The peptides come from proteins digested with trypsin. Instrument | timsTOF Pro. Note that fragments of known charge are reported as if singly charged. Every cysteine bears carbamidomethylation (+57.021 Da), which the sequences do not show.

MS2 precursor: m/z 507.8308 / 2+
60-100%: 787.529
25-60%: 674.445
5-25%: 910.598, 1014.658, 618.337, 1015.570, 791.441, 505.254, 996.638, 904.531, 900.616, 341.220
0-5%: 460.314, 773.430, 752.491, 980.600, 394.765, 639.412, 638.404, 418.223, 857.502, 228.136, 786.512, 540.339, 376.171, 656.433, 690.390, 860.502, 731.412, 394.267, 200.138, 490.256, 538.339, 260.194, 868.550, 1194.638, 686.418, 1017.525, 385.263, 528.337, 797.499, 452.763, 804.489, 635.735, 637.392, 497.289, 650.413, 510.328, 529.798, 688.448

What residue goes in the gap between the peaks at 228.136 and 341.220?
For a gap of 113.084, the match is leucine or isoleucine (L/I), with residue mass 113.084.

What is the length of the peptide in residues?
The peptide has 8 residues.

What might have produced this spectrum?
1. NLIK(hib)TVIK - strong

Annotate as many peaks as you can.
- 200.138: a(2)
- 228.136: b(2)
- 260.194: y(2)
- 341.220: b(3)
- 385.263: y(6)-H2O++
- 394.267: y(6)++
- 460.314: y(4)
- 528.337: IK(hib)TV internal
- 656.433: y(5)-H2O
- 674.445: y(5)
- 787.529: y(6)
- 868.550: b(7)
- 900.616: y(7)
- 1014.658: precursor